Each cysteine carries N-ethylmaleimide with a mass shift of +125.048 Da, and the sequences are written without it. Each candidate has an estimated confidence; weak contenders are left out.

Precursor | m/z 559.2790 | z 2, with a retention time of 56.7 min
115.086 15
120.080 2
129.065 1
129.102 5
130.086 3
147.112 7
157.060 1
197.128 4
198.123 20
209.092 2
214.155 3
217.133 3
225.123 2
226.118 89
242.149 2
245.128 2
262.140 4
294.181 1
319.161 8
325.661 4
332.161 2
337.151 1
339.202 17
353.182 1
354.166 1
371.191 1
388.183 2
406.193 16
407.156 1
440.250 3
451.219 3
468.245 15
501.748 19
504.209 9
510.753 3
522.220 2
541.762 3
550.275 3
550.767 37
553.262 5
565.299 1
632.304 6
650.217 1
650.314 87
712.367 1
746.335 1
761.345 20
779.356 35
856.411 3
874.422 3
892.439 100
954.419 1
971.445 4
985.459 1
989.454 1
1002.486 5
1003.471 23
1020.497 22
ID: PQIEPFSGDK - 99%
Mods: none
Chemical formula: C50H76N12O17
Calculated mass: 1116.5451 Da
Precursor error: -1.5 ppm
Share of listed intensity explained: 94%
Backbone bonds with an ion: 9 of 9
Peptide ends: one end was not made by the enzyme
Peak annotations: 120.080 is imm. F, 129.102 is y1-H2O, 130.086 is y1-NH3, 147.112 is y1, 198.123 is a2, 209.092 is b2-NH3, 214.155 is int QI-CO, 217.133 is int PF-CO, 226.118 is b2, 242.149 is int QI, 245.128 is int PF, 262.140 is y2, 319.161 is y3, 325.661 is y6²⁺, 332.161 is int PFS, 339.202 is b3, 353.182 is int QIE-H2O, 371.191 is int QIE, 388.183 is y4-H2O, 406.193 is y4, 407.156 is int FSGD, 440.250 is a4, 451.219 is b4-NH3, 468.245 is b4, 501.748 is y9-H2O²⁺, 504.209 is int PFSGD, 510.753 is y9²⁺, 550.275 is precursor-H2O²⁺, 550.767 is precursor-NH3²⁺, 553.262 is y5, 565.299 is b5, 632.304 is y6-H2O, 650.314 is y6, 712.367 is b6, 761.345 is y7-H2O, 779.356 is y7, 874.422 is y8-H2O, 892.439 is y8, 954.419 is b9-NH3, 971.445 is b9, 1002.486 is y9-H2O, 1003.471 is y9-NH3, 1020.497 is y9

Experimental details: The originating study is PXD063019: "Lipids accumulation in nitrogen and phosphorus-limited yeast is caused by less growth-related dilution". The study's record names Yarrowia lipolytica and Rhodotorula toruloides. Experimental condition: strain: IFO0880; material: cells; method: label-free data-dependent acquisition, Orbitrap Fusion Lumos. Digestion: trypsin. Method used for fragmentation: HCD.